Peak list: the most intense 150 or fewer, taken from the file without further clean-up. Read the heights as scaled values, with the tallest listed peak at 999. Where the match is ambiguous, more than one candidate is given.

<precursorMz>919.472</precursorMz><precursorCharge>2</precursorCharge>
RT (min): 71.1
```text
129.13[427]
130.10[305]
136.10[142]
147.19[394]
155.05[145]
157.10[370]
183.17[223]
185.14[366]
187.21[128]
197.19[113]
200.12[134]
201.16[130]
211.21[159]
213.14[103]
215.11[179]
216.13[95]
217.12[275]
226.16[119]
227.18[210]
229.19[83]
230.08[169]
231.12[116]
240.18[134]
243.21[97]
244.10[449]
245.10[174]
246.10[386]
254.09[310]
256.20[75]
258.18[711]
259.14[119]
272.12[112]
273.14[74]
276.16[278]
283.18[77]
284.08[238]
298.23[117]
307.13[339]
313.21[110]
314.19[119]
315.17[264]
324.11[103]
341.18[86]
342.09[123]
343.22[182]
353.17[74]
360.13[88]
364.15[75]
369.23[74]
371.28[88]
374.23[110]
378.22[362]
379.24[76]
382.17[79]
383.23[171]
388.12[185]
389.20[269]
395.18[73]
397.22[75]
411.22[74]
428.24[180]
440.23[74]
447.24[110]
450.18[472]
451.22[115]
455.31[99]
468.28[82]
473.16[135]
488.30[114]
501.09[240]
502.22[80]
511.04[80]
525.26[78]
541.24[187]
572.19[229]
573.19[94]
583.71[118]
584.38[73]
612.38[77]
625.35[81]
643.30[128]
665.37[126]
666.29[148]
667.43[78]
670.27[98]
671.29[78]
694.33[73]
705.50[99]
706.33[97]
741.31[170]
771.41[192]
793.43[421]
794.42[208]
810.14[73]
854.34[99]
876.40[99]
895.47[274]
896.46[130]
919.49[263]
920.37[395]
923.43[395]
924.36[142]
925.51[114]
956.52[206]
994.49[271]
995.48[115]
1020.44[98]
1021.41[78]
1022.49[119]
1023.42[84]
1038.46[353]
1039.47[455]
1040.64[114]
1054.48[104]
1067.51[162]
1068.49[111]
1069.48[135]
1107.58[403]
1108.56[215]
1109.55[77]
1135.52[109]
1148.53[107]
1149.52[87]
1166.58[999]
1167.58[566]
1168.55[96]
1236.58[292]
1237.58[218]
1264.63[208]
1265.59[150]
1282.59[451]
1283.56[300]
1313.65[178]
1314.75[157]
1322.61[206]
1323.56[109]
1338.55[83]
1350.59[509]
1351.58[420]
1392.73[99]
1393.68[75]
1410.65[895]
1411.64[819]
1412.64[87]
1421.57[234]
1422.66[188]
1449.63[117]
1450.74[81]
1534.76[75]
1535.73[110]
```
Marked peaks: y1-H2O+ at 129.13; imm. Y at 136.10; y1+ at 147.19; a2+ at 157.10; b2+ at 185.14; y2-H2O+ at 258.18; y2+ at 276.16; b3+ at 313.21; y3+ at 389.20; b4-NH3+ at 411.22; b4+ at 428.24; y4+ at 488.30; b5+ at 525.26; a7+ at 741.31; y7+ at 793.43; y7+ M+1 at 794.42; y8+ at 956.52; y9+ at 1069.48; y10+ at 1166.58; y10+ M+1 at 1167.58; y11+ at 1313.65; y11+ M+1 at 1314.75; b12+ at 1350.59; b12+ M+1 at 1351.58; y12-H2O+ at 1392.73; y12+ at 1410.65; y12+ M+1 at 1411.64; b13+ at 1449.63; b13+ M+1 at 1450.74; a14+ at 1534.76
Putative IDs: {"LAQDPFPLYPGEVLEK + a sodium ion in place of a proton (+21.982 Da) (site open)": 0.90}
Protein's organism: Homo sapiens

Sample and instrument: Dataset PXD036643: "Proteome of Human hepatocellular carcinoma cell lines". The biological source of the sample is Homo sapiens. Sample conditions: run type: fraction series; strain: HCCLM3; material: cultured cells; health: hepatocellular carcinoma; medium: DMEM with 10% fetal bovine serum; extract: whole-cell lysate tryptic peptides, high-pH reversed-phase fractionated; fraction: 4. The digest was prepared with trypsin. Instrument used: Q Exactive HF. Fragmentation used: HCD. Low-resolution MS/MS; allow 0.5 m/z on fragment masses.